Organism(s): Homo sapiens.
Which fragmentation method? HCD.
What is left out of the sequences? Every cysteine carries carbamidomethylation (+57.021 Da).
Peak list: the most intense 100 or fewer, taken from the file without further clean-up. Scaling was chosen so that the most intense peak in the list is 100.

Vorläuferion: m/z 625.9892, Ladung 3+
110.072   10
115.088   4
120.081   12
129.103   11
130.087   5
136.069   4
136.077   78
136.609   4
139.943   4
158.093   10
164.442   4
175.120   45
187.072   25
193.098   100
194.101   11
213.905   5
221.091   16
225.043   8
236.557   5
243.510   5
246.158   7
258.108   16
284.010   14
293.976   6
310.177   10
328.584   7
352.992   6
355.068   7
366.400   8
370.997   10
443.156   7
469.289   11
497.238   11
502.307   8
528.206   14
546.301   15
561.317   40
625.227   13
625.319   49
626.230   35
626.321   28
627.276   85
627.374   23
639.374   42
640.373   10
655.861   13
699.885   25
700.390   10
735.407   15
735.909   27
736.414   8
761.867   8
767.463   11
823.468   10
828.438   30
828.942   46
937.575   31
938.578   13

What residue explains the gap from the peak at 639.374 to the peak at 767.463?
The residue matching the gap of 128.089 is lysine (K), residue mass 128.095.

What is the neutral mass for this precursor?
By the relation M = (m/z − 1.00728) × 3, M is 1874.946 Da.

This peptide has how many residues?
Peptide length = 17 residues.

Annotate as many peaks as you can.
y(1)	175.120
y(4)	502.307
y(5)	639.374
y(6)	767.463
y(8)	937.575
y(8)(2+)	469.289
y(12)(2+)	699.885
y(13)(2+)	735.407
y(15)(2+)	828.438
b(2)	221.091
y(1)-NH3	158.093
y(11)-NH3(2+)	655.861
a(2)	193.098
int. GE	187.072
int. GEA	258.108
immonium H	110.072
immonium F	120.081
immonium Y	136.077
a(2) 13C	194.101
y(5) 13C	640.373
y(12)(2+) 13C	700.390
y(13)(2+) 13C	735.909
y(13)(2+) 13C2	736.414
y(15)(2+) 13C	828.942
y(8) 13C	938.578

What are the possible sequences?
GYGEAAQFDGLKHQAKR - 99%

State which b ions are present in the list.
b2.

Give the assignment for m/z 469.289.
For m/z 469.289, the assignment is y(8)(2+): the last 8 residues (GLKHQAKR), charge 2+.

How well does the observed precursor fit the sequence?
The calculated m/z equals 625.9869; accordingly, the error equals +3.7 ppm.